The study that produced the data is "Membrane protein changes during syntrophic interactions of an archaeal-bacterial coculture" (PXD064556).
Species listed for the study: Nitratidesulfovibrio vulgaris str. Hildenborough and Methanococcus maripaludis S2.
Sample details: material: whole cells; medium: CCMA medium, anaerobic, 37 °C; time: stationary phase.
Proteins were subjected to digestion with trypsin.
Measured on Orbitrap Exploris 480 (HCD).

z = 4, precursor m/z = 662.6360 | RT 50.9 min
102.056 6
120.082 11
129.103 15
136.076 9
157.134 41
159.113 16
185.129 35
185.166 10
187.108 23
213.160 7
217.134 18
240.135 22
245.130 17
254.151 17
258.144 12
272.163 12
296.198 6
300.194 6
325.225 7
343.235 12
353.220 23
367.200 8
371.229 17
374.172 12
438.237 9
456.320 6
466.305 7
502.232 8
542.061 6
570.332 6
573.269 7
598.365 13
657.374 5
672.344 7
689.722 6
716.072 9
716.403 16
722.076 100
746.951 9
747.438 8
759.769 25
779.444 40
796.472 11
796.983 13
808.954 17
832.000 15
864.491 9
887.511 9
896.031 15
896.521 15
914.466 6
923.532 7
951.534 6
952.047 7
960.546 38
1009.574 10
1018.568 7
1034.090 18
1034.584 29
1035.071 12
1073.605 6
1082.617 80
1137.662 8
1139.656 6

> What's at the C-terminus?
Lysine, symbol K.

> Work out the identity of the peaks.
367.200 = y3 +YGK, 438.237 = y4 +A, 1009.574 = y9, 1137.662 = y10 +K, 746.951 = y13²⁺ +ELL, 796.472 = y14²⁺ +V, 832.000 = y15²⁺ +A, 896.031 = y16²⁺ +Q, 960.546 = y17²⁺ +E, 1034.090 = y18²⁺ +F, 689.722 = y18³⁺, 1082.617 = y19²⁺ +P, 722.076 = y19³⁺, 759.769 = y20³⁺ +I, 185.129 = b2 +LA, 272.163 = b3 +S, 371.229 = b4 +V, 129.103 = y1-H2O, 187.108 = y2-NH3, 887.511 = y16-NH3²⁺, 951.534 = y17-H2O²⁺, 952.047 = y17-NH3²⁺, 1073.605 = y19-H2O²⁺, 254.151 = b3-H2O, 353.220 = b4-H2O, 466.305 = b5-H2O, 157.134 = a2, 343.235 = a4, 185.166 = internal VI-CO, 213.160 = internal VI, 217.134 = internal PF-CO, 240.135 = internal ASV-H2O, 245.130 = internal PF, 258.144 = internal ASV, 300.194 = internal SVI, 374.172 = internal PFE, 502.232 = internal PFEQ, 573.269 = internal PFEQA, 672.344 = internal PFEQAV, 102.056 = immonium E, 120.082 = immonium F, 136.076 = immonium Y, 1034.584 = y18²⁺ M+1

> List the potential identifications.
{"LASVIPFEQAVELLKDSIKKAYGK": "near certain"}